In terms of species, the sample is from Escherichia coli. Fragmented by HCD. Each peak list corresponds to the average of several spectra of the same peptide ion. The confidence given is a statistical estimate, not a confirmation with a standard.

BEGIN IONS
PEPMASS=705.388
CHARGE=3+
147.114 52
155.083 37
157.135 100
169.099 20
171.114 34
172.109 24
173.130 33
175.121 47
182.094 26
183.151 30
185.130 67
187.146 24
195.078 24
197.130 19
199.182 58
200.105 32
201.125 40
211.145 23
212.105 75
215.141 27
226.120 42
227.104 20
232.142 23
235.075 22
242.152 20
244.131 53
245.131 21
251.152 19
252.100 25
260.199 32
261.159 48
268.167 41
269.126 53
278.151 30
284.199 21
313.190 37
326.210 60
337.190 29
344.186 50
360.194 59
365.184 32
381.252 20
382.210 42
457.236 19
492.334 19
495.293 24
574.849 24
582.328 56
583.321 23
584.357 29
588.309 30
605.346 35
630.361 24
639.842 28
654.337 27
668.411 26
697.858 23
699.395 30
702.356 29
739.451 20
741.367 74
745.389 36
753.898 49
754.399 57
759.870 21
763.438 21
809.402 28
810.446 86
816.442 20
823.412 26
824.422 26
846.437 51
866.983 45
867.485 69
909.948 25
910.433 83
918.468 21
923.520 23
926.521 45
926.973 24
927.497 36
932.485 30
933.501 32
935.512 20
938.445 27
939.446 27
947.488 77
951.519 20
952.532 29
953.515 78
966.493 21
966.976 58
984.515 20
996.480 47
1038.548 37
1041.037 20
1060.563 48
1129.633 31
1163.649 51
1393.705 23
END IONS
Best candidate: NPGLIILDDPISSFDKNKK (0.99)
Modifications: none; Intensity explained: 31%; Residues whose order the peaks leave open: N1-P2, P10-I11, S12-K18
Ions assigned: {"y1+": 147.114, "b2-NH3+": 195.078, "b2+": 212.105, "b3-NH3+": 252.100, "int(PGL)": 268.167, "b3+": 269.126, "int(GLI)": 284.199, "b4-NH3+": 365.184, "int(PGLI)": 381.252, "b4+": 382.210, "int(ILDD)": 457.236, "b5+": 495.293, "y10++": 582.328, "y11++": 639.842, "precursor-H2O+++": 699.395, "y13-NH3++": 745.389, "y13++": 753.898, "y13++ iso1": 754.399, "y14++": 810.446, "y15++": 866.983, "y15++ iso1": 867.485, "y16++": 923.520, "b9-H2O+": 933.501, "b9+": 951.519, "y8+": 953.515, "y10+": 1163.649, "y12+": 1393.705}